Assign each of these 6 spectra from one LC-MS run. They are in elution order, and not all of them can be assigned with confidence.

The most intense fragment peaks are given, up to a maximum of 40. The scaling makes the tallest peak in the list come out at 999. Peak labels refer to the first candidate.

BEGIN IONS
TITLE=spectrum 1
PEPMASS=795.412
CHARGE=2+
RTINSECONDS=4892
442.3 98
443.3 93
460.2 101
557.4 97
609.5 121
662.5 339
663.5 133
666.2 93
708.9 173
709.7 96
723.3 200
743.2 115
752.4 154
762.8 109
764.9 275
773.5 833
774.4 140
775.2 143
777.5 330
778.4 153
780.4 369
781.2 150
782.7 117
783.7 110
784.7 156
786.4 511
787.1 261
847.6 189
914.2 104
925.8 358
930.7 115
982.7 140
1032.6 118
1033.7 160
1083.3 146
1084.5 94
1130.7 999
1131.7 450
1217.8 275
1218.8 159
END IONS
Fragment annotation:
b4-H2O+	442.3
b4+	460.2
b5+	557.4
y11++	609.5
y6+	662.5
y6+ 13C	663.5
parent-H2O++	786.4
y8+	847.6
y9+	1033.7
y10+	1130.7
y10+ 13C	1131.7
y11+	1217.8
y11+ 13C	1218.8
Rank 1: [Carbamidomethyl]-SPMSPWGKPTLGFK (confidence 35%)
Neutral mass: 1588.809 Da

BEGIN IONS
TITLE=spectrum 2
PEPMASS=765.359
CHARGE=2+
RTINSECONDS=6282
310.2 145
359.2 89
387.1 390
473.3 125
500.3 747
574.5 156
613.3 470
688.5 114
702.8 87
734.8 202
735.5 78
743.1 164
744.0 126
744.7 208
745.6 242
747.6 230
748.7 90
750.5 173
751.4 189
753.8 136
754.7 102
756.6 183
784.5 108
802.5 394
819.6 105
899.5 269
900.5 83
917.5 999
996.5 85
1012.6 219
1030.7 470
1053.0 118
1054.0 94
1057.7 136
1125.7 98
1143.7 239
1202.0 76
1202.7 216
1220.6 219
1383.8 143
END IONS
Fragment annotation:
y2+	310.2
a3+	359.2
b3+	387.1
y3+	473.3
b4+	500.3
y4+	574.5
b5+	613.3
y5+	688.5
y6+	745.6
parent-H2O++	756.6
y7-H2O+	784.5
y7+	802.5
y8-H2O+	899.5
y8-H2O+ 13C	900.5
y8+	917.5
y9-H2O+	1012.6
y9+	1030.7
b10+	1057.7
y10-H2O+	1125.7
y10+	1143.7
b11-H2O+	1202.7
b11+	1220.6
b12+	1383.8
Rank 1: [Carbamyl]-DDILIDGGNTYYK (confidence 90%)
Theoretical neutral mass: 1528.7046 Da
From protein: 6-phosphogluconate dehydrogenase, NADP(+)-dependent, decarboxylating (gndA, P80859)
Neutral mass: 1528.703 Da
Order not shown by the fragments: D1-I3

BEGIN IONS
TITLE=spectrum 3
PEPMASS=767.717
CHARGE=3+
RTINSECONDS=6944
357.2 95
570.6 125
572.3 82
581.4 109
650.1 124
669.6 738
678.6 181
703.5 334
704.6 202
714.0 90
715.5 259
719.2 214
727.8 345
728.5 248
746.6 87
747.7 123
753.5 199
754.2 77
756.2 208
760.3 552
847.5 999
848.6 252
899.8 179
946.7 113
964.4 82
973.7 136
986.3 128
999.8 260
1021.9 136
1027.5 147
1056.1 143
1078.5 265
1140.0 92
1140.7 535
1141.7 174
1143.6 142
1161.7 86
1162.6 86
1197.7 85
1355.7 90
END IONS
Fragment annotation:
b3+	357.2
y13-H2O++	572.3
y13++	581.4
b12++	650.1
b13-H2O++	669.6
b13++	678.6
y7+	703.5
b14++	727.8
y8+	760.3
y9+	847.5
y9+ 13C	848.6
y19-H2O++	899.8
b20++	986.3
b21++	1021.9
b9+	1027.5
y22-H2O++	1056.1
b22++	1078.5
b10+	1140.7
b10+ 13C	1141.7
y13-H2O+	1143.6
y13+	1161.7
b11+	1197.7
b13+	1355.7
Rank 1: [Carbamyl]-ELAESGIHFIGTGVSGGEEGALK (confidence 80%)
Neutral mass: 2300.129 Da

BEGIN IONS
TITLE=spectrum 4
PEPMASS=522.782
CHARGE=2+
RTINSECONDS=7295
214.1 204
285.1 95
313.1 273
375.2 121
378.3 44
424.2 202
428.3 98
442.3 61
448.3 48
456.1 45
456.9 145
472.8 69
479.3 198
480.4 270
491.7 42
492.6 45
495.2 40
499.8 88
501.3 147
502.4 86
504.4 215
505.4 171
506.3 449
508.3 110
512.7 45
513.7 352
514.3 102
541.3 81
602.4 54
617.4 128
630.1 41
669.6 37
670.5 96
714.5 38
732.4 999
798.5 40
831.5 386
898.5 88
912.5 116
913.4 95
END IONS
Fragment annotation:
b2+	214.1
a3+	285.1
b3+	313.1
y3+	375.2
b4+	428.3
y8++	472.8
y4+	504.4
parent-H2O++	513.7
b5+	541.3
y5+	617.4
b6+	670.5
y6-H2O+	714.5
y6+	732.4
y7+	831.5
b8+	898.5
Rank 1: [Carbamyl]-GLVDLEDLK (confidence 80%)
Neutral mass: 1043.549 Da

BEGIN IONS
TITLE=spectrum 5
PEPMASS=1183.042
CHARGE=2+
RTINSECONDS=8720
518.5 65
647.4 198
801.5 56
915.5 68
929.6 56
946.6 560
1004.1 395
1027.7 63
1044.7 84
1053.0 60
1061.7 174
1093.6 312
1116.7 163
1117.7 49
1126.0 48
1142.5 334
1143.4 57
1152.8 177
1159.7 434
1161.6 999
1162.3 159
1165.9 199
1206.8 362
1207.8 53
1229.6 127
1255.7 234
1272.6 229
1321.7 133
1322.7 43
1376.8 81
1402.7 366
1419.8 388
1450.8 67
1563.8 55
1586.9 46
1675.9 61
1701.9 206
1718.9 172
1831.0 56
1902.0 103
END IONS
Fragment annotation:
y4+	518.5
y5+	647.4
b7+	915.5
y8-NH3+	929.6
y8+	946.6
y16++	1004.1
b8-NH3+	1027.7
b8+	1044.7
y17++	1061.7
y9+	1093.6
b9-NH3+	1142.5
b9-NH3+ 13C	1143.4
b9+	1159.7
y10+	1206.8
y10+ 13C	1207.8
b10-NH3+	1255.7
b10+	1272.6
y11+	1321.7
y11+ 13C	1322.7
b11-NH3+	1402.7
b11+	1419.8
y12+	1450.8
y13+	1563.8
b13-NH3+	1586.9
b14-NH3+	1701.9
b14+	1718.9
b15-NH3+	1831.0
b16-NH3+	1902.0
Rank 1: [Carbamyl]-AEDTWRLEDIFPSDEAWNK (confidence 85%)
Theoretical neutral mass: 2364.0659 Da
From protein: Oligopeptidase PepF (pepF, O31605)
Neutral mass: 2364.069 Da
Order not shown by the fragments: A1-E2, T4-R6, P12-D14, A16-K19

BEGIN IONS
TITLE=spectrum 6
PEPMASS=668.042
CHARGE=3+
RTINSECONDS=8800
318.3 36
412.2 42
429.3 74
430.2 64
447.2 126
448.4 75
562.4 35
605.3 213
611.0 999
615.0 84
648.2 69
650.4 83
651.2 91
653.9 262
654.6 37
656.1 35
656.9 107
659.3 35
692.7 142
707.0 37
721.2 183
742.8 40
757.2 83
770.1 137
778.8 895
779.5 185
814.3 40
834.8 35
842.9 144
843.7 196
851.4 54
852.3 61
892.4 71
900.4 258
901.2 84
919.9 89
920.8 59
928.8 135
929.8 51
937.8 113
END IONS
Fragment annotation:
y3+	318.3
y4-H2O+	429.3
y4+	447.2
y16+++	611.0
b10++	615.0
b5-H2O+	650.4
b12++	721.2
b13++	778.8
b14++	842.9
b15++	900.4
b16++	928.8
Rank 1: [Carbamyl]-ELRLLARSVFVLDENGK (confidence 30%)
Neutral mass: 2001.104 Da

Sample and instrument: Taxonomy: Bacillus subtilis subsp. subtilis str. 168. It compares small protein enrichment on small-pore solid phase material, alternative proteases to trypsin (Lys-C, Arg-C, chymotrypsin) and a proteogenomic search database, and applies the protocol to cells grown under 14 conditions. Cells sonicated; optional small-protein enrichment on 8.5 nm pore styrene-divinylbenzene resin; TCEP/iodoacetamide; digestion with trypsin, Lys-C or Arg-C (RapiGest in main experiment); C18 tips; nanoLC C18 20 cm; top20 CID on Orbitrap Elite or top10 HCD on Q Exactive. Experimental condition: strain: 168 trp+; material: cells; extract: Lys-C digest; method: LTQ Orbitrap Elite, CID. enzyme=trypsin. The spectra were recorded with CID fragmentation. Low-resolution MS/MS; allow 0.5 m/z on fragment masses.